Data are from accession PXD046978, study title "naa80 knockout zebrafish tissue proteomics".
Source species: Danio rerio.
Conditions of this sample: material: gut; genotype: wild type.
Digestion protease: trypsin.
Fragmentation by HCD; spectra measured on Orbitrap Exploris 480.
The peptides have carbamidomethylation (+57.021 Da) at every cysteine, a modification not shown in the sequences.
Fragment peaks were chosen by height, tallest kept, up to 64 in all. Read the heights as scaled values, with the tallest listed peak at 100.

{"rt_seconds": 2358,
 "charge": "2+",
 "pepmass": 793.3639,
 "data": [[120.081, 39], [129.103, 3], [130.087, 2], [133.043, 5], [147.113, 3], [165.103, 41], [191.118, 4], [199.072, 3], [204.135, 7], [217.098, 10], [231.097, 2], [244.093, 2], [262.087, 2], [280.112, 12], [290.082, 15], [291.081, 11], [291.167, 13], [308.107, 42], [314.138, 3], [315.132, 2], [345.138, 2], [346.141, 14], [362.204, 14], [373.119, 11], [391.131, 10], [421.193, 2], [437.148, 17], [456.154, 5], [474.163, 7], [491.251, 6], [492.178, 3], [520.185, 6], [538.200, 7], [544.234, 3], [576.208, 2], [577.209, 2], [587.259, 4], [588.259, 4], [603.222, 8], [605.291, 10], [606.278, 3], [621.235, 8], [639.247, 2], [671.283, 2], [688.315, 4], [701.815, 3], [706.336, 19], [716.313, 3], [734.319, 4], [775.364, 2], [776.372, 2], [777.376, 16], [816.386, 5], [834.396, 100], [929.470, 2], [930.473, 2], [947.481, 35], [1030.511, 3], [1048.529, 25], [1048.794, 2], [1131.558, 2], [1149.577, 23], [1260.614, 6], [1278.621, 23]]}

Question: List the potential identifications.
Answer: FCETTIGATNEASGK
Confidence in the match: 0.99
Competing matches: nothing close

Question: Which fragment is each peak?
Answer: F immonium at 120.081 | y1-H2O at 129.103 | y1-NH3 at 130.087 | C(cam) immonium at 133.043 | y1 at 147.113 | y2 at 204.135 | internal-ET at 231.097 | internal-NE at 244.093 | internal-CE-CO at 262.087 | a2 at 280.112 | internal-CE at 290.082 | y3 at 291.167 | b2 at 308.107 | internal-NEA at 315.132 | y4 at 362.204 | internal-CET-H2O at 373.119 | internal-CET at 391.131 | b3 at 437.148 | y5 at 491.251 | internal-CETT at 492.178 | b4-H2O at 520.185 | b4 at 538.200 | y6-NH3 at 588.259 | y6 at 605.291 | b5-H2O at 621.235 | b5 at 639.247 | y7 at 706.336 | b6-H2O at 734.319 | y8 at 777.376 | y9-H2O at 816.386 | y9 at 834.396 | y10-H2O at 929.470 | y10-H2O isotope at 930.473 | y10 at 947.481 | y11-H2O at 1030.511 | y11 at 1048.529 | y12-H2O at 1131.558 | y12 at 1149.577 | y13-H2O at 1260.614 | y13 at 1278.621